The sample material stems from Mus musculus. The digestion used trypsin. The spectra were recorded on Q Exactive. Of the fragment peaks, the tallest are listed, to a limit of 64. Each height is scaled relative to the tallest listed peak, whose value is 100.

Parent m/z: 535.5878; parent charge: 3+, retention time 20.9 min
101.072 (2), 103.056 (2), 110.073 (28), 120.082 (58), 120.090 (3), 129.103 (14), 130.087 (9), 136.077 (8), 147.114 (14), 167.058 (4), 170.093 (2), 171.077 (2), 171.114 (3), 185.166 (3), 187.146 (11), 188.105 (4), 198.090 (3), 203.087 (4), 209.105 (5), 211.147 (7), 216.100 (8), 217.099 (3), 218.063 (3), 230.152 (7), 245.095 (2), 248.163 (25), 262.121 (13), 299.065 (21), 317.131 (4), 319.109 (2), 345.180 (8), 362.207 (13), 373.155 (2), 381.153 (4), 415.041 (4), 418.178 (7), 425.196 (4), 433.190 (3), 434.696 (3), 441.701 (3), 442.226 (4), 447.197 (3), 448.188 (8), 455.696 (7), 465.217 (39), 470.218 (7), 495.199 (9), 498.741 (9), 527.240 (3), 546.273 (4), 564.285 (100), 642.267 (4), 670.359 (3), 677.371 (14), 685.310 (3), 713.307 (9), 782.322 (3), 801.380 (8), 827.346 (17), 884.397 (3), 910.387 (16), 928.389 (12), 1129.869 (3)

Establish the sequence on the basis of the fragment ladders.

The 3+ precursor at m/z 535.5878 corresponds to a neutral mass of 1603.742 Da.

Beginning at water plus a proton (19.018), read the y ions from the C-terminus:
y1 147.114: +128.096 = K
y2 248.163: +101.049 = T
y3 362.207: +114.044 = N
y4 465.217: +103.010 = C
y5 564.285: +99.068 = V
y6 677.371: +113.086 = L/I
Mass difference, last y ion to MH+: 927.38 = residues left unassigned

From a start of one proton (1.007), the b ions read from the N-terminal end:
b2 262.121: +261.114 = tentatively F + N, order unknown
b4 470.218: +208.097 = tentatively A + H, order unknown
b5 527.240: +57.022 = G
b6 642.267: +115.027 = D
b7 713.307: +71.040 = A
b8 827.346: +114.039 = N

b 827.346 plus y 677.371 differs from the neutral mass plus two protons by 101.04 = T

Combined: [261.114][208.097]GDANTLVCNTK. These steps give only the mass of each gap. L = Leu or Ile.

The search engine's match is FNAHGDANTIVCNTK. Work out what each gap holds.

261.114: FN, 261.111 by calculation
208.097: AH, 208.096 by calculation
Calculated mass 1603.741 Da; observed 1603.742 Da.

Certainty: near certain, 99%
Fragment annotation: 110.07 = Imm-H | 120.08 = Imm-F | 129.10 = y1-18 | 130.09 = y1-17 | 147.11 = y1 | 188.11 = int NT-28 | 198.09 = int NT-18 | 203.09 = int VC | 209.11 = int AH | 216.10 = int NT | 218.06 = int CN | 230.15 = y2-18 | 245.10 = b2-17 | 248.16 = y2 | 262.12 = b2 | 317.13 = int VCN | 319.11 = int CNT | 345.18 = y3-17 | 362.21 = y3 | 381.15 = int AHGD | 418.18 = int VCNT | 442.23 = a4 | 448.19 = y4-17 | 455.70 = b9-18(2+) | 465.22 = y4 | 470.22 = b4 | 527.24 = b5 | 546.27 = y5-18 | 564.29 = y5 | 642.27 = b6 | 677.37 = y6 | 685.31 = a7 | 713.31 = b7 | 827.35 = b8 | 910.39 = b9-18